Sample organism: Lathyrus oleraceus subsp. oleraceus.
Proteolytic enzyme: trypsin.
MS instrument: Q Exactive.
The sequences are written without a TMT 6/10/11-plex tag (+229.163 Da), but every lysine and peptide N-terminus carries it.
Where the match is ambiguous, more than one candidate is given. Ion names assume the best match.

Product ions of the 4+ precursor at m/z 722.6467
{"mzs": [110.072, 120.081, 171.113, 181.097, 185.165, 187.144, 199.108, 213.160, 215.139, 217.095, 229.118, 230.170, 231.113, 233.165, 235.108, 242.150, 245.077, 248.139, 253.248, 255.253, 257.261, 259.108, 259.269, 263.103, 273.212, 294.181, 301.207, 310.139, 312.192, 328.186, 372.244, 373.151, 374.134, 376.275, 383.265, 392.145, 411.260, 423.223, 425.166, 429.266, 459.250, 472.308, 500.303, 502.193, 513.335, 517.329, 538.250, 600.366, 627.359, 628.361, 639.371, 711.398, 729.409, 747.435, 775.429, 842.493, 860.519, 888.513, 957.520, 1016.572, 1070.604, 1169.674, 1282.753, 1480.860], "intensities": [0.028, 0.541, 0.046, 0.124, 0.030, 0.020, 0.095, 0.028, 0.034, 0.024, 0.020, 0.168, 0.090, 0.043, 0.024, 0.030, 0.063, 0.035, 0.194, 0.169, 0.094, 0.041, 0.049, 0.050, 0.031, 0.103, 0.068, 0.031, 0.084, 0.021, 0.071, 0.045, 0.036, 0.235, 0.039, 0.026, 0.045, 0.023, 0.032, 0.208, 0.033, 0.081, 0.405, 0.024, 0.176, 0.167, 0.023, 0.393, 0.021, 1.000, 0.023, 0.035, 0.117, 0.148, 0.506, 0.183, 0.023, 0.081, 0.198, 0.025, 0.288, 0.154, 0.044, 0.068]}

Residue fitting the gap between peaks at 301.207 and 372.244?
The two peaks differ by 71.037; this matches alanine (A), residue mass 71.037.

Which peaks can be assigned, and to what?
376.275 y1 +K | 513.335 y2 +H | 600.366 y3 +S | 729.409 y4 +E | 842.493 y5 +L | 957.520 y6 +D | 1070.604 y7 +L | 1169.674 y8 +V | 1282.753 y9 +L | 1480.860 y11 +PT | 301.207 b1 +A | 372.244 b2 +A | 429.266 b3 +G | 500.303 b4 +A | 628.361 b5 +Q | 775.429 b6 +F | 888.513 b7 +I | 1016.572 b8 +Q | 711.398 y4-H2O | 273.212 a1 | 472.308 a4 | 747.435 a6 | 860.519 a7 | 171.113 int(PT-CO) | 181.097 int(PT-H2O) | 185.165 int(LV-CO) | 187.144 int(TL-CO) | 199.108 int(PT) | 213.160 int(LV) | 215.139 int(TL) | 229.118 int(LD) | 235.108 int(FD-CO) | 242.150 int(IQ) | 245.077 int(DE) | 263.103 int(FD) | 294.181 int(PTL-H2O) | 312.192 int(PTL) | 328.186 int(VLD) | 374.134 int(FDE-H2O) | 392.145 int(FDE) | 411.260 int(PTLV) | 639.371 int(PTLVLD) | 110.072 immonium H | 120.081 immonium F | 230.170 tag ion

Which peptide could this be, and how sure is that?
AAGAQFIQFDEPTLVLDLESHK [high, 99%]

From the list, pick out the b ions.
b1, b2, b3, b4, b5, b6, b7 and b8.

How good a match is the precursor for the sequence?
Error +1.5 ppm vs. calculated m/z 722.6456.

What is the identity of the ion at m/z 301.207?
m/z 301.207: b1, the first residue (A), charge 1+.

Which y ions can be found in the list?
y1, y2, y3, y4, y5, y6, y7, y8, y9 and y11.